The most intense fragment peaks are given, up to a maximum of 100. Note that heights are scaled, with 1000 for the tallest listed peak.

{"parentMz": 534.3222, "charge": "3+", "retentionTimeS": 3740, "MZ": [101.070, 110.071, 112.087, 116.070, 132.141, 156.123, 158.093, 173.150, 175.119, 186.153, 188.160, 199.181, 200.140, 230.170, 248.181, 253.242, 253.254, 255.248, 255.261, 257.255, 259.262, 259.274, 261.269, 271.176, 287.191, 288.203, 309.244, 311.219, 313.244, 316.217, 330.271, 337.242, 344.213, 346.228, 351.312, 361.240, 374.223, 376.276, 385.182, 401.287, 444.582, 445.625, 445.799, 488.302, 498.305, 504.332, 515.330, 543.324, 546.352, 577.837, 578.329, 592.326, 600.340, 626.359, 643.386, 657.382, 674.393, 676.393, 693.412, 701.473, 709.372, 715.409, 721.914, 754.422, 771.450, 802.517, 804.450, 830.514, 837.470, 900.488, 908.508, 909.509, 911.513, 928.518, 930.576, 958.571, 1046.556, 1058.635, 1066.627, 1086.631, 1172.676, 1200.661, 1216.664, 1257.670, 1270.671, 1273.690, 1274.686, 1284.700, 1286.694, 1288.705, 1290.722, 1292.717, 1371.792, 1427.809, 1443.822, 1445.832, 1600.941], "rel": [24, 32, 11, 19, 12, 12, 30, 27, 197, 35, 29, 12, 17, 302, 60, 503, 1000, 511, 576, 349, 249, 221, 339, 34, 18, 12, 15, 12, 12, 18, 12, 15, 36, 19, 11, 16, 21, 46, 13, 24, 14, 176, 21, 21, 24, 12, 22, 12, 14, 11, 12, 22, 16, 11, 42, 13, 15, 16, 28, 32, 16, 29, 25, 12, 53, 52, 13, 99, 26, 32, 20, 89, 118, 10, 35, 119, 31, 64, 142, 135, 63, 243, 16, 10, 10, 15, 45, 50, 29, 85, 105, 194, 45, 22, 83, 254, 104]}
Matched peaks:
* 230.170 = intact tag
* 175.119 = y1+
* 1086.631 = b5+
* 958.571 = b4+
* 830.514 = b3+
* 1058.635 = a5+
* 771.450 = y6+
* 802.517 = a3+
* 643.386 = y5+
* 344.213 = b1+
* 930.576 = a4+
* 271.176 = y2-NH3+
* 900.488 = y7+
* 701.473 = b2+
* 158.093 = y1-NH3+
* 498.305 = y4-NH3+
* 401.287 = y3+
* 101.070 = Imm-Q
* 592.326 = b6-NH3++
* 515.330 = y4+
* 316.217 = a1+
* 657.382 = b7++
* 754.422 = y6-NH3+
* 288.203 = y2+
* 626.359 = y5-NH3+
* 112.087 = Imm-R-NH3
Top candidate: [TMT6plex]-NK[TMT6plex]EQQNLIR
Match confidence: 99%
Other candidates: n/a
Modified residues: a TMT 6/10/11-plex tag on the N-terminus and a TMT 6/10/11-plex tag on K2
Chemical formula: C63[13C]8H123N19[15N]2O20
Precursor mass error: -0.9 ppm
Bond coverage: 8 of 8
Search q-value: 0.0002
Precursor neutral mass: 1599.945 Da
Residues the ladder does not order: none

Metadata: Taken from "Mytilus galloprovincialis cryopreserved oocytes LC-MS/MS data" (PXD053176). Taxonomy: Mytilus galloprovincialis. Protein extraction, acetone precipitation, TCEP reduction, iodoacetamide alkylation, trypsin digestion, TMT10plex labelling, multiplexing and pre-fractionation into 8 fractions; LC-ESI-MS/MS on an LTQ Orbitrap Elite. Sample details: material: oocytes; multiplexed conditions: seawater control, DMSO 1.5 M, ethylene glycol 1.5 M, each cryoprotectant with flash freezing or monitored slow freezing; fraction: 5. The enzyme used for digestion was trypsin. Instrument: LTQ Orbitrap Elite.